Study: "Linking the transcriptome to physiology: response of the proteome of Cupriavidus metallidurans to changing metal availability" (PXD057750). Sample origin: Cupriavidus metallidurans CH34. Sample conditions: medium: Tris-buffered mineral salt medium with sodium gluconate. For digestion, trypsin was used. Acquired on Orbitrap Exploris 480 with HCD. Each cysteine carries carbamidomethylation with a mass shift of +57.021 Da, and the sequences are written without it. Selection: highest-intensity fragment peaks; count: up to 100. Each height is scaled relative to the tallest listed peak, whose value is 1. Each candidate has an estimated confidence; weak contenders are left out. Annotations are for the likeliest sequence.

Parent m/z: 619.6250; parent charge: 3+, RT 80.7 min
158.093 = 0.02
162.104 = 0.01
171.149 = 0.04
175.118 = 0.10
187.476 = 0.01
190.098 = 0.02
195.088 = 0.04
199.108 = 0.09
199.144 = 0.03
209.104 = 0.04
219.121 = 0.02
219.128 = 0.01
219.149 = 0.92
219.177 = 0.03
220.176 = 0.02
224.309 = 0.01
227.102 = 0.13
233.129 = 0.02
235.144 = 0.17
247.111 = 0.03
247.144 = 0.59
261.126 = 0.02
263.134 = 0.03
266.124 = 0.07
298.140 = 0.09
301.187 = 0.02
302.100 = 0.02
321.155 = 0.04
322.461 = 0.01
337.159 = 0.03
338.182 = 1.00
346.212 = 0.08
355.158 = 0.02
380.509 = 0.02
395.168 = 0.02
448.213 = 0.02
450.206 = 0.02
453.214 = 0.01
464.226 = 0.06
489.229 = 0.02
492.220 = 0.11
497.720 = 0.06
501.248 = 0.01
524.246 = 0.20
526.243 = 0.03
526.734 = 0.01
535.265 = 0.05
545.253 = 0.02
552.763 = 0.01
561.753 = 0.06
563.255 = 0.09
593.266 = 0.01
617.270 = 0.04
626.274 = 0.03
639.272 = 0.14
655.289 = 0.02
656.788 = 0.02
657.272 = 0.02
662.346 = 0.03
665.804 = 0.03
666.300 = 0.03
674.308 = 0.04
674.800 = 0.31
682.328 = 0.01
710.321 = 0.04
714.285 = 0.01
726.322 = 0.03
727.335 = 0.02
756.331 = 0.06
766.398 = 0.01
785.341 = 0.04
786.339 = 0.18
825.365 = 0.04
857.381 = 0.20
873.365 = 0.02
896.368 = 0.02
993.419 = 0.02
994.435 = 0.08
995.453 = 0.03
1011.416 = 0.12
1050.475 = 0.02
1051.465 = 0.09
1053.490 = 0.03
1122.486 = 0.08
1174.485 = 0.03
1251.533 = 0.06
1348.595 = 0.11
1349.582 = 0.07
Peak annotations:
ion	m/z
y1	175.118
y2	338.182
y3	453.214
y4	524.246
y5	639.272
y6	786.339
y7	857.381
y8	994.435
y8^2+	497.720
y9	1051.465
y9^2+	526.243
y10	1122.486
y10^2+	561.753
y11	1251.533
y11^2+	626.274
y12	1348.595
y12^2+	674.800
y13^2+	756.331
b2	247.144
b3	346.212
y1-17	158.093
y2-17	321.155
y11-18^2+	617.270
y12-18^2+	665.804
a2	219.149
int(VV-28)	171.149
int(GH)	195.088
int(PE-28)	199.108
int(VV)	199.144
int(HA)	209.104
int(PE)	227.102
int(YP-28)	233.129
int(YP)	261.126
int(AGH)	266.124
int(PEA)	298.140
int(N[+0.9840]AD)	302.100
int(AGHA)	337.159
int(EAGH)	395.168
int(PEAGH)	492.220
int(PEAGHA)	563.255
y12-18^2+ iso1	666.300
Peptide matches:
- FVVYPEAGHAFN[+0.9840]ADYR (99%)
PTMs: deamidation on N12
Elemental formula: C87H117N21O25
Theoretical neutral mass: 1855.8529 Da
Explained intensity: 80%
Cleavages seen: 14 of 15
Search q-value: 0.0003
Protein match: Carboxymethylenebutenolidase (Dienelactone hydrolase) (Rmet_2622, Q1LK27)
Residues: 251-266
Species: Cupriavidus metallidurans
Order not fixed by the main ion series: F1-V2